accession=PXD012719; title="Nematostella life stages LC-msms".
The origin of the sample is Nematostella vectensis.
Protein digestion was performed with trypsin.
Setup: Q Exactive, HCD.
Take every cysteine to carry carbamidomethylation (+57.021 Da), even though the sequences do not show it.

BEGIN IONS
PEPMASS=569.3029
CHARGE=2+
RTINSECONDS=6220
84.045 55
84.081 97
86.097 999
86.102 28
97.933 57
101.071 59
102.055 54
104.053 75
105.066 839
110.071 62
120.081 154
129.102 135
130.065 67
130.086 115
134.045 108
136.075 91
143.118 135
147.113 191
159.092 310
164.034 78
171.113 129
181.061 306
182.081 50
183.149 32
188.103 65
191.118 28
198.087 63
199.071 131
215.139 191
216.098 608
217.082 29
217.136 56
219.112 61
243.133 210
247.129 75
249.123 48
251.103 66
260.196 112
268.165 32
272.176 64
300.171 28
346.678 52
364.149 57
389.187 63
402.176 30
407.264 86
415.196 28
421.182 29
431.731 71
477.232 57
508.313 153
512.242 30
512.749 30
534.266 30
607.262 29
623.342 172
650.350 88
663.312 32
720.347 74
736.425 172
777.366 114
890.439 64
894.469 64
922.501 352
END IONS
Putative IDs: {"NTWLDFLTK": "99%"}
Modified residues: none | Elemental formula: C54H80N12O15 | Precursor mass error: +4.1 ppm | Share of listed intensity explained: 54% | Bond coverage: 7 of 8 | Protein: Cyclin-D1-binding protein 1 homolog (NEMVEDRAFT_v1g161869, A7RRG2) | Location: 263-271 | Cleavage: one end was not made by the enzyme
Fragment matches:
- 147.113: y1
- 508.313: y4
- 623.342: y5
- 736.425: y6
- 922.501: y7
- 216.098: b2
- 402.176: b3
- 777.366: b6
- 890.439: b7
- 129.102: y1-H2O
- 130.086: y1-NH3
- 198.087: b2-H2O
- 199.071: b2-NH3
- 188.103: a2
- 215.139: int(LT)
- 272.176: int(WL-CO)
- 300.171: int(WL)
- 415.196: int(WLD)
- 477.232: int(DFLT)
- 84.081: imm K-NH3
- 86.097: imm L/I
- 120.081: imm F
- 159.092: imm W